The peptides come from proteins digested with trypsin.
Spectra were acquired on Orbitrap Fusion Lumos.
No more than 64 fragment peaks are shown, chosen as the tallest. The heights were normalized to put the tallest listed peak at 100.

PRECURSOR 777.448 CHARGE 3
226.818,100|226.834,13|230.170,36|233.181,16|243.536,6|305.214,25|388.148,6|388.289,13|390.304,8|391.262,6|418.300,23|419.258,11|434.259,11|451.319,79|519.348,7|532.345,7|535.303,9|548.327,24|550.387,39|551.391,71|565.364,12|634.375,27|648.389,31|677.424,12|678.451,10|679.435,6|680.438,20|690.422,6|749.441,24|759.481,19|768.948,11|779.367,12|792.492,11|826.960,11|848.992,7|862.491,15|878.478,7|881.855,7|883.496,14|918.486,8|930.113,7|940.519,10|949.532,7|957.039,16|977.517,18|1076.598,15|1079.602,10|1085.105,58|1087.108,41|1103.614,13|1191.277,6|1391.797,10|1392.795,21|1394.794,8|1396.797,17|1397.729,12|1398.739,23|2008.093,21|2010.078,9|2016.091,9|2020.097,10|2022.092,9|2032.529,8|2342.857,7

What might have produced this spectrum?
- (tmtpro)-ITDVEDEK(tmtpro)NLNK(tmtpro): 99%

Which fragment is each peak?
305.214 intact tag | 390.304 a1 | 418.300 b1 | 451.319 y1 | 519.348 b2 | 565.364 y2 | 634.375 b3 | 677.424 y6²⁺ | 678.451 y3 | 792.492 y4 | 826.960 b9²⁺ | 848.992 y9²⁺ | 862.491 b5 | 883.496 b10²⁺ | 940.519 b11²⁺ | 957.039 y11²⁺ | 977.517 b6